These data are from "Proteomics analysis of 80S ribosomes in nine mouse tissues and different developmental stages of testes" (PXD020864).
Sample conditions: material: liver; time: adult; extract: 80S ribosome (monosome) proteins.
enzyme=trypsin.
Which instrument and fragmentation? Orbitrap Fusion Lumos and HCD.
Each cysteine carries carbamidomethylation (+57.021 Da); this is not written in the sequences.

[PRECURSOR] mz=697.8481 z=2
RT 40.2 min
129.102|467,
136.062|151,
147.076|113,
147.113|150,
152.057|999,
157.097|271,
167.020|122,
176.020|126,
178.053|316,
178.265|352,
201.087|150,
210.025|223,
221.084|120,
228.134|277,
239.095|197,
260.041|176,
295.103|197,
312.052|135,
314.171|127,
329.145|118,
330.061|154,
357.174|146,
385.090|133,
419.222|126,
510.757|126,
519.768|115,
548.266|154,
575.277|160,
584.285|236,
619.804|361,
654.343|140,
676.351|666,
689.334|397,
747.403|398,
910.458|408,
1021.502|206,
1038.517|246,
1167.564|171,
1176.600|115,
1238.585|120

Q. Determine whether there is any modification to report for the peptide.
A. Yes. Reportable: carbamylation on the N-terminus.

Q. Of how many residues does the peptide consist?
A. 12 residues.

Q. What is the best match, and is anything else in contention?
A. [+43.0058]-LAEQYAKENGTK 0.85 / something else 0.15

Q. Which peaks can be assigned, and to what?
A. y6 at 676.351 | a1 at 129.102 | y8 at 910.458 | y7 at 747.403 | p-NH3²⁺ at 689.334 | y11²⁺ at 619.804 | b2 at 228.134 | b1 at 157.097 | y9 at 1038.517 | y10²⁺ at 584.285 | y9-NH3 at 1021.502 | y10 at 1167.564 | y10-H2O²⁺ at 575.277 | y5 at 548.266 | y1 at 147.113 | internal-AE at 201.087 | b3 at 357.174 | y4 at 419.222 | y9-H2O²⁺ at 510.757 | y11 at 1238.585 | internal-AEQ at 329.145 | y9²⁺ at 519.768

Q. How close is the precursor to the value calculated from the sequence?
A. The deviation from the calculated m/z of 697.8492 is -1.5 ppm.

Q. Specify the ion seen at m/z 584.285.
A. What appears at m/z 584.285 is y10²⁺, namely the last 10 residues (EQYAKENGTK), charge 2+.